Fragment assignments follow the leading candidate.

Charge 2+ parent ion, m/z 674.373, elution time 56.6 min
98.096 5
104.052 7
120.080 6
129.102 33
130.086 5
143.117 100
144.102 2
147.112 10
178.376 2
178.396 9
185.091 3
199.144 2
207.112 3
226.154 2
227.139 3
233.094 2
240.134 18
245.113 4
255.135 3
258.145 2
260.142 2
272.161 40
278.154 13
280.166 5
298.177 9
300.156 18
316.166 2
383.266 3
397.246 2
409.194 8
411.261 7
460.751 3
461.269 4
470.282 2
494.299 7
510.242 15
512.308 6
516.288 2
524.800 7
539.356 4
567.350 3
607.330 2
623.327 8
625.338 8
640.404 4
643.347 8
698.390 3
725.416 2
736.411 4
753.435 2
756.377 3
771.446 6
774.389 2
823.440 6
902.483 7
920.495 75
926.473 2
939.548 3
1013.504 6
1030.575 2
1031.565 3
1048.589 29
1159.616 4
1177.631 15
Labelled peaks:
143.12 → a1
920.50 → y8
272.16 → a2
129.10 → y1-H2O
1048.59 → y9
240.13 → int. EK-H2O
300.16 → b2
1177.63 → y10
510.24 → y4
278.15 → y2
147.11 → y1
298.18 → int. PSL
409.19 → y3
623.33 → y5
643.35 → int. PSLLTM
902.48 → y8-H2O
524.80 → y9++
411.26 → int. PSLL
104.05 → immonium M
512.31 → int. PSLLT
823.44 → y7
130.09 → y1-NH3
280.17 → int. PSL-H2O
736.41 → y6
461.27 → b8-H2O++
1159.62 → y10-H2O
460.75 → y8++
185.09 → int. PS
1031.57 → y9-NH3
939.55 → b8
258.15 → int. EK
233.09 → int. TM
516.29 → y9-NH3++
1030.58 → y9-H2O
226.15 → int. KP
470.28 → b8++
725.42 → b6
260.14 → y2-H2O
Rank 1: (+57.02)-IEKPSLLTMMK
Posterior probability: 80%
Measured neutral mass: 1346.731 Da

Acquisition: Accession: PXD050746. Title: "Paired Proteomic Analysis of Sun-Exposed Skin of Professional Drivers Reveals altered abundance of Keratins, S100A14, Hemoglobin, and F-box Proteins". Species of origin: Homo sapiens. Sample conditions: material: facial skin (microdermabrasion sample). For digestion, trypsin was used. Recorded with HCD fragmentation (instrument: Orbitrap Fusion Lumos).